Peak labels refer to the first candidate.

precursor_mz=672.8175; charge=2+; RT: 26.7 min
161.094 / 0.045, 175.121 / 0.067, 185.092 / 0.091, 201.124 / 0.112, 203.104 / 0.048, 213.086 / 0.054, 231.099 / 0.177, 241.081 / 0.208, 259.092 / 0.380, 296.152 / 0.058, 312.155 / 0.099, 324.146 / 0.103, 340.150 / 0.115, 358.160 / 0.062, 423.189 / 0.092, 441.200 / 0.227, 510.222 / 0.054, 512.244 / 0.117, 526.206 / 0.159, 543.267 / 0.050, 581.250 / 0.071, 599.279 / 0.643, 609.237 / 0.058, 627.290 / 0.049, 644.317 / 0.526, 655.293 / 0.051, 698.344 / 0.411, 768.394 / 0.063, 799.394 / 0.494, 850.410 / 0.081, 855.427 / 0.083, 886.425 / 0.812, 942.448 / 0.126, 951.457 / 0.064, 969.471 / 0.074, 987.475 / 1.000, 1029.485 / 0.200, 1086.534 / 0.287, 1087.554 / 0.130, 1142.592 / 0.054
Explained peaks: y(1) at 175.12, y(4) at 512.24, y(5) at 599.28, y(6) at 698.34, y(7) at 799.39, y(8) at 886.43, y(9) at 987.48, y(10) at 1086.53, b(2) at 259.09, b(3) at 358.16, y(9)-H2O at 969.47, b(2)-H2O at 241.08, b(3)-H2O at 340.15, b(4)-H2O at 441.20, a(2) at 231.10, internal VT at 201.12
Top candidate: EEVTSTVSSSYR
P(correct): 99%
Other candidates: none in contention
PTMs: none
Monoisotopic mass: 1343.6205 Da
Organism: Rattus norvegicus
Precursor neutral mass: 1343.620 Da

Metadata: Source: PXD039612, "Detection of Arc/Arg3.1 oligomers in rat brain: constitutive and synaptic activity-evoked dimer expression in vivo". The analysed material came from Rattus norvegicus. DSG-crosslinked tissue lysates immunoprecipitated (anti-Arc antibody or nanobody), SDS-PAGE, Coomassie-stained bands excised, in-gel trypsin digest; nanoLC C18 with Exploris 480, FAIMS (CV -45/-65 V), DDA. Digested with trypsin. MS2 spectra: HCD, acquired on Orbitrap Exploris 480.